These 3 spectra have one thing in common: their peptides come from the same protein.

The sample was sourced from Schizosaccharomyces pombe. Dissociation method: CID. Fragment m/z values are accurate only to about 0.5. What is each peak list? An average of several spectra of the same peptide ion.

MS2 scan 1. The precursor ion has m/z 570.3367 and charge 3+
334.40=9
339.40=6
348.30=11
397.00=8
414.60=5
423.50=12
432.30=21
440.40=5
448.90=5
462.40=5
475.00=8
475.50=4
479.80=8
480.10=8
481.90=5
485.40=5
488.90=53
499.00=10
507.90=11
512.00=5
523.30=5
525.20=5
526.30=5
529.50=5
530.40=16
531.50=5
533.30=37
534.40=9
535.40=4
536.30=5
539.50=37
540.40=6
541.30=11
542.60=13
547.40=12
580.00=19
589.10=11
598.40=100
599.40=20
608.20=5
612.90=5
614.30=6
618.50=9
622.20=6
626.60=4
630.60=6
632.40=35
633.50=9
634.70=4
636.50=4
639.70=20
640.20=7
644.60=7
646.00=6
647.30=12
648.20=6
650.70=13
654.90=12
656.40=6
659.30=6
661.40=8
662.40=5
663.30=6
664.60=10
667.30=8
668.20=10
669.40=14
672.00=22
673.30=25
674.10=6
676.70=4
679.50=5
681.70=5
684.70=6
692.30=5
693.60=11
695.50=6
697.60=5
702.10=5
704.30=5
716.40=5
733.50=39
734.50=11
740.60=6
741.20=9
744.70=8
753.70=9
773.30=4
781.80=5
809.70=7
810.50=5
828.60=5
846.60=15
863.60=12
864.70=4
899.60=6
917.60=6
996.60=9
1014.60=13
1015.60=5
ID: LRQSLPPALTVTEVGK - 99%
Peak identities: b(6)++ 348.30; y(4)+ 432.30; b(9)-H2O++ 479.80; b(4)+ 485.40; b(9)++ 488.90; y(10)++ 507.90; b(10)-H2O++ 530.40; y(5)+ 533.30; y(5)+ M+1 534.40; b(10)++ 539.50; b(11)-H2O++ 580.00; b(11)++ 589.10; b(5)+ 598.40; b(5)+ M+1 599.40; y(12)++ 612.90; y(6)+ 632.40; y(6)+ M+1 633.50; b(12)++ 639.70; y(13)++ 656.40; b(6)+ 695.50; y(7)+ 733.50; y(7)+ M+1 734.50; b(14)++ 753.70; y(8)+ 846.60; b(8)+ 863.60; b(8)+ M+1 864.70; y(9)+ 917.60; y(10)+ 1014.60; y(10)+ M+1 1015.60

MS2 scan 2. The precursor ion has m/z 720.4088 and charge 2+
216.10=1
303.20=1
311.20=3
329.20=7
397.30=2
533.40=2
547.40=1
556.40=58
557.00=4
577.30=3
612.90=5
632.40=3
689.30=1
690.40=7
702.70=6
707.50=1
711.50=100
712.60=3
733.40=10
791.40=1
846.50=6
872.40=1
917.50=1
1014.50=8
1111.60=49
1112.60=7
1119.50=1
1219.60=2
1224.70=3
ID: QSLPPALTVTEVGK - 99%
Peak identities: b(2)+ 216.10; y(3)+ 303.20; b(3)-H2O+ 311.20; b(3)+ 329.20; y(5)+ 533.40; y(11)++ 556.40; b(6)-NH3+ 577.30; y(12)++ 612.90; y(6)+ 632.40; b(7)-NH3+ 690.40; b(7)+ 707.50; precursor-H2O++ 711.50; y(7)+ 733.40; b(8)-NH3+ 791.40; y(8)+ 846.50; y(10)+ 1014.50; y(11)+ 1111.60; y(11)+ M+1 1112.60; y(12)+ 1224.70

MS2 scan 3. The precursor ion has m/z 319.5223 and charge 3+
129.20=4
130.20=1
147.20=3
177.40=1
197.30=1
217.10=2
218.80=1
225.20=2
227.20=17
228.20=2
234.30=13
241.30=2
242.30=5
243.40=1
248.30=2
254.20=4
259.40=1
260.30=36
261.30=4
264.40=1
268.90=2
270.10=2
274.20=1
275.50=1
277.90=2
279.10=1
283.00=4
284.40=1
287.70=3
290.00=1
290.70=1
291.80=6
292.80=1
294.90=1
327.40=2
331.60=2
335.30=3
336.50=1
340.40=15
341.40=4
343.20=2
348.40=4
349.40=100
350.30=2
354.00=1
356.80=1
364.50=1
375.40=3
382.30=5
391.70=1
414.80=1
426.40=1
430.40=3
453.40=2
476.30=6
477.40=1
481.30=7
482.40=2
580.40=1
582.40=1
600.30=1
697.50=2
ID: PRQVTDIK - 99%
Peak identities: y(1)-H2O+ 129.20; y(1)+ 147.20; b(4)++ 241.30; y(2)-H2O+ 242.30; b(2)+ 254.20; y(2)+ 260.30; b(5)++ 291.80; b(6)-H2O++ 340.40; b(6)++ 349.40; y(3)+ 375.40; b(3)+ 382.30; y(7)++ 430.40; y(4)+ 476.30; y(4)+ M+1 477.40; b(4)+ 481.30; b(4)+ M+1 482.40

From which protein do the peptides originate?
Large ribosomal subunit protein eL38B (rpl3802, Q09900).

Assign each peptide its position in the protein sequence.
PRQVTDIK (2-9), LRQSLPPALTVTEVGK (57-72), QSLPPALTVTEVGK (59-72).

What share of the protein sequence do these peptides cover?
32% of the sequence (24 out of 74 residues).